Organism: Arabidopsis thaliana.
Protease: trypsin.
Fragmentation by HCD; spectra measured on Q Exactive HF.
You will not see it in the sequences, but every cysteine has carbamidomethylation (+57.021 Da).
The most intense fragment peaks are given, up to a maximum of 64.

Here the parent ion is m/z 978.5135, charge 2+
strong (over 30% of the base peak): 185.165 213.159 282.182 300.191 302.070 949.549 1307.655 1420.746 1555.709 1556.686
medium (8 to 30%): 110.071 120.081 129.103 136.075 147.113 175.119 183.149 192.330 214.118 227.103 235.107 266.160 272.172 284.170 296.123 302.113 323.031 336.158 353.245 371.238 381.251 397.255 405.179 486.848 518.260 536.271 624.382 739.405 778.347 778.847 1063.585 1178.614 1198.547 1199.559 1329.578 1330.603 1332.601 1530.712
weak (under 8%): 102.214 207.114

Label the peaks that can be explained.
110.071: imm(H)
129.103: y1-H2O
136.075: imm(Y)
147.113: y1
207.114: a2
235.107: b2
266.160: y2-H2O
284.170: y2
336.158: b3
397.255: y3
405.179: b4-H2O
518.260: b5-H2O
536.271: b5
624.382: y5
739.405: y6
949.549: y8
1063.585: y9
1178.614: y10
1307.655: y11
1420.746: y12

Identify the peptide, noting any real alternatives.
AYTSLLEDNPLDQVIHK
Posterior probability: 0.90
Other possibilities: none found

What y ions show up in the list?
y1, y2, y3, y5, y6, y8, y9, y10, y11 and y12.

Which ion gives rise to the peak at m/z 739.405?
What appears at m/z 739.405 is y6, namely the last 6 residues (DQVIHK), charge 1+.

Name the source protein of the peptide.
ER membrane protein complex subunit 2 (AT9943_LOCUS10125, A0A7G2EFN1), residues 134 to 150 (other genes whose proteins hold it: 1).

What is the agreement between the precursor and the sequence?
Against the calculated m/z of 978.5073, the error is +6.4 ppm.